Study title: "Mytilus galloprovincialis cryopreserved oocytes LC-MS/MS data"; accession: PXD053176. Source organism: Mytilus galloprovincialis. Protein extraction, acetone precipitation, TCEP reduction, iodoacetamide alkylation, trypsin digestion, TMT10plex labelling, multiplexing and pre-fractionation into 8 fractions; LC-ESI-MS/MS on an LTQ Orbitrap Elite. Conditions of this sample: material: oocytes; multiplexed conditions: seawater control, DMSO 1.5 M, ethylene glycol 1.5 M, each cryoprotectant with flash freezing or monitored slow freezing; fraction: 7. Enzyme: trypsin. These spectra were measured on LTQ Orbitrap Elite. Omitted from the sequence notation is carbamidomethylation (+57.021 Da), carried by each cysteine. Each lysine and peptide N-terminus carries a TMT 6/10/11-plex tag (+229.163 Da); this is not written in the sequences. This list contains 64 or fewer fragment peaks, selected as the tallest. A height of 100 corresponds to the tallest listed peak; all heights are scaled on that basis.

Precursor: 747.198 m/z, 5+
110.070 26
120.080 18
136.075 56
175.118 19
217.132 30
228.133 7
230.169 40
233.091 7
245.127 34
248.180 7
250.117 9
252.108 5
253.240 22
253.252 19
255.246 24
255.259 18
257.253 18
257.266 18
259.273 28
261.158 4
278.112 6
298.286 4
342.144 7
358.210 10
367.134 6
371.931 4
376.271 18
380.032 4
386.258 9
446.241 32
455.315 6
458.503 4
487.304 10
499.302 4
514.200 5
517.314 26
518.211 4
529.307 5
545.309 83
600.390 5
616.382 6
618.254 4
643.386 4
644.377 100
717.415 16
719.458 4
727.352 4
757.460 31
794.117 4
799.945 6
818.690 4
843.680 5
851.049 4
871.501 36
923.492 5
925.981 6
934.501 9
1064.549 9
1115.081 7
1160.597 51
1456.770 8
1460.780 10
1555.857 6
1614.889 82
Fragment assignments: y_1 at 175.118 | y_5 at 643.386 | y_7 at 934.501 | y_9 at 1160.597 | y_11 at 1614.889 | y_15++ at 1064.549 | b_2 at 446.241 | b_3 at 545.309 | b_4 at 644.377 | b_5 at 757.460 | b_6 at 871.501 | a_3 at 517.314 | a_4 at 616.382 | int PF-CO at 217.132 | int LN at 228.133 | int PF at 245.127 | int NY-CO at 250.117 | int HN at 252.108 | int FI at 261.158 | int NY at 278.112 | int PFI at 358.210 | int HND at 367.134 | int PK at 455.315 | int FHND at 514.200 | immonium H at 110.070 | immonium F at 120.080 | immonium Y at 136.075 | intact tag at 230.169
Top hit: ESVVLNYNPFIVFHNDPKPEYQNQLLR - 90%
Modified residues: only the fixed ones
Formula: C167[13C]8H265N41[15N]2O47
Theoretical neutral mass: 3730.9877 Da
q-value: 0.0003
Protein match: Carnitine O-palmitoyltransferase 2 (MGAL_10B052332, A0A8B6EIF1)
Protein positions: 137-163
Order taken from the database: E1-S2, Y7-V12, F13-D16, P17-K18, P19-E20, Y21-Q22, N23-L26